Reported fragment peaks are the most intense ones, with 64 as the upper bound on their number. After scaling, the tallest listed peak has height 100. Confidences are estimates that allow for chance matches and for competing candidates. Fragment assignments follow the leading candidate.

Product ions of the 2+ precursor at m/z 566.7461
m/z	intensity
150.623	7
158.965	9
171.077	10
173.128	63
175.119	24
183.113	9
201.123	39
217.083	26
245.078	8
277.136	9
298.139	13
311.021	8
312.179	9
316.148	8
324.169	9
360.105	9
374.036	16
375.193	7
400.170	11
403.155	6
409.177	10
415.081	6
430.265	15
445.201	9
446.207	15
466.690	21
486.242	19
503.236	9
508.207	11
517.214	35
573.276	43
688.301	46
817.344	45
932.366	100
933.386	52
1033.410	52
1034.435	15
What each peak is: 932.366 = y(8), 173.128 = a(2), 1033.410 = y(9), 688.301 = y(6), 817.344 = y(7), 573.276 = y(5), 201.123 = b(2), 517.214 = y(9)²⁺, 217.083 = int TD, 175.119 = y(1), 466.690 = y(8)²⁺, 486.242 = y(4), 298.139 = b(3)-H2O, 508.207 = y(9)-H2O²⁺, 400.170 = y(7)-H2O²⁺, 409.177 = y(7)²⁺, 445.201 = b(4), 183.113 = b(2)-H2O, 360.105 = int DED, 312.179 = y(2), 316.148 = b(3), 245.078 = int DE
Call: VTDEDSSSHR (prob. 99%)
Chemical formula: C43H69N15O21
Monoisotopic mass: 1131.4792 Da
Explained intensity: 76%
Protein match: Corticosteroid-binding globulin (Serpina6, Q06770)
Protein positions: 23-32
Species: Mus musculus
Peptide ends: one end was not made by the enzyme
Residues whose order the peaks leave open: none

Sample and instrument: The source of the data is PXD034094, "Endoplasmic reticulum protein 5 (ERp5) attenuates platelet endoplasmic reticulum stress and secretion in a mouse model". The specimen is from Mus musculus. Protein digestion was performed with trypsin. Note that the data were acquired on Q Exactive HF with HCD fragmentation.